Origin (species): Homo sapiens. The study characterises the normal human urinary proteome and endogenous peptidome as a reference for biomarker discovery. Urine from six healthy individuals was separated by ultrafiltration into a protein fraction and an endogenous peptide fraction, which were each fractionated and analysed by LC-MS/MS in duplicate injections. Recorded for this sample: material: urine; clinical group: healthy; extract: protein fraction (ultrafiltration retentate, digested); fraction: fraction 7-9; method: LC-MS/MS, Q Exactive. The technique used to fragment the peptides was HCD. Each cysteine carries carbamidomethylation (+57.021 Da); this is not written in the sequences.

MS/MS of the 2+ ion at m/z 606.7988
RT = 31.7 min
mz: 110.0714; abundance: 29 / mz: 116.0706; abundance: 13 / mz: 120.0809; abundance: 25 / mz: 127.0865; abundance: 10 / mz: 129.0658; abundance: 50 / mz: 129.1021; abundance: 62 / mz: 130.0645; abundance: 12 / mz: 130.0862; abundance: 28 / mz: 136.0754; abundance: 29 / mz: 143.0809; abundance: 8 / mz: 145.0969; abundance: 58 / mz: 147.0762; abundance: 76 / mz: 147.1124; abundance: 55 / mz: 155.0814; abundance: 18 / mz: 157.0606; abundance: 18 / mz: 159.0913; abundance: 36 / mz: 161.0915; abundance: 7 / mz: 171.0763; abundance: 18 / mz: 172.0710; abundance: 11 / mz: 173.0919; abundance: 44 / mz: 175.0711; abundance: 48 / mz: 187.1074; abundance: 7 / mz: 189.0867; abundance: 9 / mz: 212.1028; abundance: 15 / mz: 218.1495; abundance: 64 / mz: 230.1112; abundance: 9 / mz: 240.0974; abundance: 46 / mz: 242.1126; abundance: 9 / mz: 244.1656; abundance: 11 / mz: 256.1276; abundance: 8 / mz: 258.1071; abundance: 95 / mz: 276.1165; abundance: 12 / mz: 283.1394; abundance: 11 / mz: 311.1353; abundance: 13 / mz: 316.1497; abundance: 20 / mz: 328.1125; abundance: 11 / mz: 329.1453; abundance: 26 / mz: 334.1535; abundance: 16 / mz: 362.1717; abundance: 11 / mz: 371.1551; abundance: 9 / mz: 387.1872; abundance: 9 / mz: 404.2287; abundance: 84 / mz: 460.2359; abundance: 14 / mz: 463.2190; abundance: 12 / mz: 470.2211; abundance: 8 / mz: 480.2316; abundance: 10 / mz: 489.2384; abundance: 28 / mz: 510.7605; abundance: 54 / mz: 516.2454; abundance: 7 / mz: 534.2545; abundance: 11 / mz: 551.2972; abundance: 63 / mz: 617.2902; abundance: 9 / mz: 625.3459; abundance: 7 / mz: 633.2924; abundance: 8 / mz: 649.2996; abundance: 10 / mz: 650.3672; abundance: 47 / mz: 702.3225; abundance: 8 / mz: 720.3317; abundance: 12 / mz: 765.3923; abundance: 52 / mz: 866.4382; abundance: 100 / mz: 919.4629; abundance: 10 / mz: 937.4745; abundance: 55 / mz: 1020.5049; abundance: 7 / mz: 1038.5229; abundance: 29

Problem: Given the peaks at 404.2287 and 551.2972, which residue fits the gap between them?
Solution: Difference 147.0685, in line with phenylalanine (F) (residue mass 147.0684).

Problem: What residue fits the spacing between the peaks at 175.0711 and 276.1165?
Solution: The separation is 101.0454, consistent with threonine (T) at residue mass 101.0477.

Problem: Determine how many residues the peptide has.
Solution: It has 11 residues.

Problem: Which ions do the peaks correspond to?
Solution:
immonium F: 120.0809
y1-H2O: 129.1021
y1-NH3: 130.0862
TA-CO internal: 145.0969
a2: 147.0762
y1: 147.1124
TA-H2O internal: 155.0814
b2-H2O: 157.0606
immonium W: 159.0913
ST-CO internal: 161.0915
ST-H2O internal: 171.0763
TA internal: 173.0919
b2: 175.0711
ST internal: 189.0867
y2: 218.1495
b3-H2O: 258.1071
b3: 276.1165
TDV internal: 316.1497
b4-H2O: 329.1453
FW internal: 334.1535
DVF internal: 362.1717
ATDV internal: 387.1872
y3: 404.2287
y8-H2O++: 460.2359
TDVF internal: 463.2190
y9-H2O++: 510.7605
y4: 551.2972
y5: 650.3672
y6: 765.3923
y7: 866.4382
y8-H2O: 919.4629
y8: 937.4745
y9-H2O: 1020.5049
y9: 1038.5229

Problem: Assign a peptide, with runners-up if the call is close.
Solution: SSTATDVFWAK (confidence 99%)

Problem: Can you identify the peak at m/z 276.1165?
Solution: m/z: 276.1165 | Ion: b3 | Description: the first 3 residues (SST), charge 1+